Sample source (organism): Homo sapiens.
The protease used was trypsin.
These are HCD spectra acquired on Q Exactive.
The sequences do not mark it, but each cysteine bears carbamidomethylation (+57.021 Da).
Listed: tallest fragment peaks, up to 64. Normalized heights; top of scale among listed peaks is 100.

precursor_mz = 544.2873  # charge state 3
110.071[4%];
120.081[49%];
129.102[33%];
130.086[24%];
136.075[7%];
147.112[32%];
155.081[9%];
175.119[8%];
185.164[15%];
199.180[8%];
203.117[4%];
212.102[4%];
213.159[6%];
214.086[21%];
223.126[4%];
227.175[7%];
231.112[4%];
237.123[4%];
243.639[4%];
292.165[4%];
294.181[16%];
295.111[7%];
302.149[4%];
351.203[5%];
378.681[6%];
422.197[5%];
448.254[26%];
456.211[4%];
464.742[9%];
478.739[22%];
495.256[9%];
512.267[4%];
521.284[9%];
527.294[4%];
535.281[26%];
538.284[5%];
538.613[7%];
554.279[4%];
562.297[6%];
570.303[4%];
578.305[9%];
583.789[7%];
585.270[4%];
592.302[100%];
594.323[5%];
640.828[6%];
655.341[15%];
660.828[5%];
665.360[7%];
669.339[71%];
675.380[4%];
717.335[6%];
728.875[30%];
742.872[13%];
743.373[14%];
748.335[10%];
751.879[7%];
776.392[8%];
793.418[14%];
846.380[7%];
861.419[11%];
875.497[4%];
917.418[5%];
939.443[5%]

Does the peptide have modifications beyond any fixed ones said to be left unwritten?
Modifications to report: none.

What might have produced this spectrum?
- RRCPGESLINPGFK	99%

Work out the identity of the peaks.
m/z 147.112: y(1)
m/z 294.181: y(2)
m/z 351.203: y(3)
m/z 448.254: y(4)
m/z 562.297: y(5)
m/z 675.380: y(6)
m/z 875.497: y(8)
m/z 237.123: b(3) 2+
m/z 378.681: b(6) 2+
m/z 422.197: b(7) 2+
m/z 478.739: b(8) 2+
m/z 535.281: b(9) 2+
m/z 592.302: b(10) 2+
m/z 640.828: b(11) 2+
m/z 669.339: b(12) 2+
m/z 742.872: b(13) 2+
m/z 129.102: y(1)-H2O
m/z 130.086: y(1)-NH3
m/z 728.875: y(13)-H2O 2+
m/z 456.211: b(3)-NH3
m/z 939.443: b(8)-NH3
m/z 583.789: b(10)-NH3 2+
m/z 660.828: b(12)-NH3 2+
m/z 538.284: prec-H2O 3+
m/z 538.613: prec-NH3 3+
m/z 155.081: internal PG
m/z 199.180: internal LI-CO
m/z 212.102: internal NP
m/z 227.175: internal LI
m/z 302.149: internal PGF
m/z 120.081: Imm-F
m/z 743.373: b(13) 2+ isotope

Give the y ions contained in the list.
y1, y2, y3, y4, y5, y6 and y8.

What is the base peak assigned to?
The peak at m/z 592.302 is b(10) 2+: the first 10 residues (RRCPGESLIN), charge 2+.

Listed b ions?
b3, b6, b7, b8, b9, b10, b11, b12 and b13.